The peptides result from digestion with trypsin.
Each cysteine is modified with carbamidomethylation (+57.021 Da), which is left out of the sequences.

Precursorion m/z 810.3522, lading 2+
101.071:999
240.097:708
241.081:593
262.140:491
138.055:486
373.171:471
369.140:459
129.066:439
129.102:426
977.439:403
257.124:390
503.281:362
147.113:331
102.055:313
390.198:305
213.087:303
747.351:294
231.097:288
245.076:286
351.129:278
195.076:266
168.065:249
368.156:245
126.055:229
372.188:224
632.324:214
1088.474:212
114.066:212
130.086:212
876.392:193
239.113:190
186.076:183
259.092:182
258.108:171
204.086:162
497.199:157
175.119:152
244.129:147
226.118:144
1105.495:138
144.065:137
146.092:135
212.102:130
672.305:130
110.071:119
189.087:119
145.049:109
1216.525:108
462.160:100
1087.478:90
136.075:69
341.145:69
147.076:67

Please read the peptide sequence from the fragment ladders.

For precursor m/z 810.3522 and charge 2+: neutral mass 1618.690 Da.

The y ions, taken from the C-terminus, build up from water plus a proton (19.018):
y1 147.113: +128.095 = K
y2 262.140: +115.027 = D
y3 390.198: +128.058 = Q
y4 503.281: +113.083 = L/I
y5 632.324: +129.043 = E
y6 747.351: +115.027 = D
y7 876.392: +129.041 = E
y8 977.439: +101.047 = T
y9 1105.495: +128.056 = Q
From the end of the y ladder to the whole peptide (MH+): 514.20 = a gap (residues unknown)

That gives {514.20}QTEDELQDK; these steps do not settle the rest. Mass does not tell L from I, so L stands for either.

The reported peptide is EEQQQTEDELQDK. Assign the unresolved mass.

Gap 514.20 -> EEQQ (514.202)
Whole peptide: calculated 1618.696 Da, measured 1618.690.

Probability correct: 99%
Assignments: Q immonium 101.07, a1+ 102.06, y1-H2O+ 129.10, y1-NH3+ 130.09, y1+ 147.11, a2+ 231.10, int. EQ-H2O 240.10, b2-H2O+ 241.08, y2-H2O+ 244.13, int. ED 245.08, int. QQ 257.12, int. EQ 258.11, b2+ 259.09, y2+ 262.14, b3-H2O+ 369.14, y3-H2O+ 372.19, y3-NH3+ 373.17, y3+ 390.20, b4-H2O+ 497.20, y4+ 503.28, y5+ 632.32, y11-H2O++ 672.31, y6+ 747.35, y7+ 876.39, y8+ 977.44, y9-NH3+ 1088.47, y9+ 1105.50, y10-NH3+ 1216.53